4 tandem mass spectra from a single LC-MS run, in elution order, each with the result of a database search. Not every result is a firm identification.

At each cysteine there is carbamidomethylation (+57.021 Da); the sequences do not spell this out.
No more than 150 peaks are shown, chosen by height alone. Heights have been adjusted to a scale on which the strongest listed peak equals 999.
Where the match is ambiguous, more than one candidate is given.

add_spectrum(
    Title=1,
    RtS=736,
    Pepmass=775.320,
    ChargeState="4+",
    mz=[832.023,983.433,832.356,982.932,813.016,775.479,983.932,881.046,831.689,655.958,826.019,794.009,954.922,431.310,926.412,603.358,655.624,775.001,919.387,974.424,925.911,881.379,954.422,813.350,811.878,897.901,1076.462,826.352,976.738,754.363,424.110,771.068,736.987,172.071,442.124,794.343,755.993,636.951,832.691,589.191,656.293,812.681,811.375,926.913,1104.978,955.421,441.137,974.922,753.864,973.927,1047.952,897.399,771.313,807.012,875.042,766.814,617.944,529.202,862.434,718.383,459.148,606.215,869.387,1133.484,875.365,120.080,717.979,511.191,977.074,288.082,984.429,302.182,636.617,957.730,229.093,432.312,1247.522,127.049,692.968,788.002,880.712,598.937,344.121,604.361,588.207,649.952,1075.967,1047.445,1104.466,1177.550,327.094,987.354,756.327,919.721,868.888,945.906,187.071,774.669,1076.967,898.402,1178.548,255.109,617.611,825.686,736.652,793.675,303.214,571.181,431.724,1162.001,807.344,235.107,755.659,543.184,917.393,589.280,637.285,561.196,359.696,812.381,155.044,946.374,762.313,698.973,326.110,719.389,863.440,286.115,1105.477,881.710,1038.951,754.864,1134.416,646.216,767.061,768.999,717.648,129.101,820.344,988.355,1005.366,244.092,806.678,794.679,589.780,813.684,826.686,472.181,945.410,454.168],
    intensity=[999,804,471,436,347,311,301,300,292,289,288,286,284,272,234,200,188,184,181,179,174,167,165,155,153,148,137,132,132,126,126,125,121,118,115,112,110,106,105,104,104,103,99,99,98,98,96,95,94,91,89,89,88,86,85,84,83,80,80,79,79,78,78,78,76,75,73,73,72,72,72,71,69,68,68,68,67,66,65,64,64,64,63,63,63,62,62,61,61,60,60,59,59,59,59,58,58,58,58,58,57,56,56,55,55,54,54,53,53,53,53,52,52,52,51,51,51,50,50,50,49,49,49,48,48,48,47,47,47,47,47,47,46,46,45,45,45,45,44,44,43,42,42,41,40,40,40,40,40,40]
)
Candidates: no confident match

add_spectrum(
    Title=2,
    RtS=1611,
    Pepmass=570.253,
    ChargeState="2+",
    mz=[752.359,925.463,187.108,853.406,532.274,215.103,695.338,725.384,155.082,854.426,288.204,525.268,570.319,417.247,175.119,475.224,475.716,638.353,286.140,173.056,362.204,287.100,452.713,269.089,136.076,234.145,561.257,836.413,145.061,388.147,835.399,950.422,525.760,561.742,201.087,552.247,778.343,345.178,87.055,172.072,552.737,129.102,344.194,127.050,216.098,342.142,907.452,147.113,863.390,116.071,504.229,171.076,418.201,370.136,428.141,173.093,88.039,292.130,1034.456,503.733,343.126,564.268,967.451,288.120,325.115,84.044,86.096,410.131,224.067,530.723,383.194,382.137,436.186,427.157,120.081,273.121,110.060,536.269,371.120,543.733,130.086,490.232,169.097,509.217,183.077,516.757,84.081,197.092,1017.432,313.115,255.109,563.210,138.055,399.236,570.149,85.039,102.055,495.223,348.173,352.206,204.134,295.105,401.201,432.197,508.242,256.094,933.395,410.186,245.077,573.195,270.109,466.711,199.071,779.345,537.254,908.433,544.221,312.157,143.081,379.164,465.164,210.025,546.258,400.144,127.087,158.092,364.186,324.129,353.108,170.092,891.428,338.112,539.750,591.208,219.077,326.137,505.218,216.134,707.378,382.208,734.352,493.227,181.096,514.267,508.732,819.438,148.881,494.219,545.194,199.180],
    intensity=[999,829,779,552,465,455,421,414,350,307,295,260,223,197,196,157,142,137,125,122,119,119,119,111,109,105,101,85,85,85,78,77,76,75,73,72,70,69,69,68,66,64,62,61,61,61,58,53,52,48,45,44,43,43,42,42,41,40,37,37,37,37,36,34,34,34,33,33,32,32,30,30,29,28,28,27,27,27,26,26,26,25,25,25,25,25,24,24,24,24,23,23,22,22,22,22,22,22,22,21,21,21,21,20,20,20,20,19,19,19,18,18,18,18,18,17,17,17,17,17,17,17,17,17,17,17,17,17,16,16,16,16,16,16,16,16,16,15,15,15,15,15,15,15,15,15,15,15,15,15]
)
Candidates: no peptide assigned

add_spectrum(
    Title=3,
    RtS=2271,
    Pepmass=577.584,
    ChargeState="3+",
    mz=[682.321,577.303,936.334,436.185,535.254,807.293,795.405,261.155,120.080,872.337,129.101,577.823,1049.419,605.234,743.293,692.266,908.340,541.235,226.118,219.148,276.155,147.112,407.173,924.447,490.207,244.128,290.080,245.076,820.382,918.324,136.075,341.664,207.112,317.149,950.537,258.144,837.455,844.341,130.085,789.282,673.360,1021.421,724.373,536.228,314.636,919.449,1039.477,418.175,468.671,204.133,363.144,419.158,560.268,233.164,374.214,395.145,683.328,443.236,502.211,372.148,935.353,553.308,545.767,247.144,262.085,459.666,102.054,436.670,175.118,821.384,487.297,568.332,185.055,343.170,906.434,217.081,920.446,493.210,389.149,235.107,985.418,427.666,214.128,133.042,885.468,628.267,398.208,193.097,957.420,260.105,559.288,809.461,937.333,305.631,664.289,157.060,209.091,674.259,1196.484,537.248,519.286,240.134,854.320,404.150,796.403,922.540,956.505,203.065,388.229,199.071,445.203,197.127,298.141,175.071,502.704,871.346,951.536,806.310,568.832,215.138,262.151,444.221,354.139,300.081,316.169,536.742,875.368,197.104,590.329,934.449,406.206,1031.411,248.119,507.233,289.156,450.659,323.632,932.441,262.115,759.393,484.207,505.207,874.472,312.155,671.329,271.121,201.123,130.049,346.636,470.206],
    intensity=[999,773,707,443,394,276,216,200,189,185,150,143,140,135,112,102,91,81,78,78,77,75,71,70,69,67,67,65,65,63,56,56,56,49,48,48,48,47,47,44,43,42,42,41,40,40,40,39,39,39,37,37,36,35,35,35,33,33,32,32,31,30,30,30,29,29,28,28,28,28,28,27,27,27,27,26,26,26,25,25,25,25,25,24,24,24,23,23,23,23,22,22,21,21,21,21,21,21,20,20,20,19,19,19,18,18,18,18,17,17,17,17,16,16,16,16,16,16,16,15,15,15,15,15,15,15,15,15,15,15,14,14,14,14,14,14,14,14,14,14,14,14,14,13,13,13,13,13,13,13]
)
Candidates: no peptide assigned

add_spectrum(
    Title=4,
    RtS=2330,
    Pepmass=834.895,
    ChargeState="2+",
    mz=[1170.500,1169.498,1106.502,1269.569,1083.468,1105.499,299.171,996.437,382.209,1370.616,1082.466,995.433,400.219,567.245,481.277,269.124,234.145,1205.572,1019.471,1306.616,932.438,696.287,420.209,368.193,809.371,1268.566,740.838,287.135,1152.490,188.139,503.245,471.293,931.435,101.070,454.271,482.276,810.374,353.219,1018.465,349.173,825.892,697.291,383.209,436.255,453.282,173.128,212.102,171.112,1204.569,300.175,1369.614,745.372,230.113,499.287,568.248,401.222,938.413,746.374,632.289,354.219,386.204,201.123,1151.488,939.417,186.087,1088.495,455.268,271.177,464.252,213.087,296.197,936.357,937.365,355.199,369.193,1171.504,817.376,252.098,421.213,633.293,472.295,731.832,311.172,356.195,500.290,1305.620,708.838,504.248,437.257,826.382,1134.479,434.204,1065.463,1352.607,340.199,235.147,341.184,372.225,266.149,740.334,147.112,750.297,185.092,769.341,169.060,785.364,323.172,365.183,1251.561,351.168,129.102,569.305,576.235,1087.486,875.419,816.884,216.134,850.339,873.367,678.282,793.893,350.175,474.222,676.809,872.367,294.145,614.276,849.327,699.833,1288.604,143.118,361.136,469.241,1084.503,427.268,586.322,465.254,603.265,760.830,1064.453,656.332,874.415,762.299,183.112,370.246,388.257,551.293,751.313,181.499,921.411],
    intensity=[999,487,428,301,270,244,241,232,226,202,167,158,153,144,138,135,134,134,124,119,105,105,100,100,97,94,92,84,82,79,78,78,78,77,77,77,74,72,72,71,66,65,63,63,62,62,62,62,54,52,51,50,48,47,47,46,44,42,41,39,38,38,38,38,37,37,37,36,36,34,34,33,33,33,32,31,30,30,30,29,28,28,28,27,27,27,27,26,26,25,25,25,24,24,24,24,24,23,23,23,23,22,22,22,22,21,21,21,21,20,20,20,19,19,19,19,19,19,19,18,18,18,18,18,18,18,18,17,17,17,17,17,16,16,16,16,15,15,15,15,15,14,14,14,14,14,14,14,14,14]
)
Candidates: unknown
Some peaks fit a peptide that may have been co-isolated: LGQTVSSGELEM[+15.9949]ADSK [z=2] - y1+ 147.112, b2+ 171.112, y2+ 234.145, b3+ 299.171, y3+ 349.173, b4+ 400.219, y4+ 420.209, b5+ 499.287, y5+ 567.245, b6+ 586.322, y6+ 696.287, y7+ 809.371, y8+ 938.413, y9+ 995.433, y10+ 1082.466, y11+ 1169.498, y12+ 1268.566, y13+ 1369.614

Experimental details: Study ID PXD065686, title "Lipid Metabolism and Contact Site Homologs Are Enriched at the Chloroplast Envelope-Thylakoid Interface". The sample under study is from Lathyrus oleraceus. The study asks how lipids move from the chloroplast envelope to the thylakoid membrane, testing for direct membrane contacts. Pea chloroplast membranes were split into inner envelope and thylakoid fractions and then separated on continuous sucrose gradients. Serial gradient fractions were profiled by proteomics to find proteins enriched in an intermediate-density membrane population. Sample conditions: material: chloroplast membrane fraction; extract: sucrose gradient membrane fraction, in-gel tryptic digest. The sample was digested using trypsin. Data were collected on Orbitrap Eclipse.